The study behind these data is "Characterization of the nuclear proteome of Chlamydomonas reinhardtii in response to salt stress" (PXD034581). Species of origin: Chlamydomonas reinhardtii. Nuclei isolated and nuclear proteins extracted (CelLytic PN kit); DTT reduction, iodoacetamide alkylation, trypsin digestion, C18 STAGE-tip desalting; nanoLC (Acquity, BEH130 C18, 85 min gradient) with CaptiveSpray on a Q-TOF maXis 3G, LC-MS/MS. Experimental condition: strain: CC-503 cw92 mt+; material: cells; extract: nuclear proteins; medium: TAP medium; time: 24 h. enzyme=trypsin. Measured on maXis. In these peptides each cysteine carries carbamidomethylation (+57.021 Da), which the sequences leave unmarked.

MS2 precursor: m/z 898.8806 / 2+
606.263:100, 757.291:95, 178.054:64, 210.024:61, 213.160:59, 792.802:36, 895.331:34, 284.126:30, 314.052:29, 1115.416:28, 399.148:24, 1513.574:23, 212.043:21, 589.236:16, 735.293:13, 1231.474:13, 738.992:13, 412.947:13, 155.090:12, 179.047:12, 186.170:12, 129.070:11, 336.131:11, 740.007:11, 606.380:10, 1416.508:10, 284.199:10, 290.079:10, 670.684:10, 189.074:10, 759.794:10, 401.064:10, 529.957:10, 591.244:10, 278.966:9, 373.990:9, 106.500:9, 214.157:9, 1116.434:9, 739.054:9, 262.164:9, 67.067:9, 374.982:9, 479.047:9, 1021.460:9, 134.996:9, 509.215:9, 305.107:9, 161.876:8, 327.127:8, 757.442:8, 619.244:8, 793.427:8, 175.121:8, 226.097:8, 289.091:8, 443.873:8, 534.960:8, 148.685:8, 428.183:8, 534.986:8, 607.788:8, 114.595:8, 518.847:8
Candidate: VLAPGEDGYCEPSCSR (0.99)
Modifications: only the fixed ones; Molecular formula: C73H113N21O28S2; Matched intensity: 44%; Bonds covered: 8 of 15; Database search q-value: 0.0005; Species: Chlamydomonas reinhardtii; Observed mass: 1795.747 Da; Order not shown by the fragments: V1-L2, G5-D7, G8-Y9, C10-E11, S13-S15
Fragment matches: y5 (606.263); y13++ (757.291); b2 (213.160); y14++ (792.802); y7 (895.331); internal PGE (284.126); y9 (1115.416); internal PGED (399.148); y13 (1513.574); y5-NH3 (589.236); y12 (1416.508); b3 (284.199); y4 (509.215); y1 (175.121)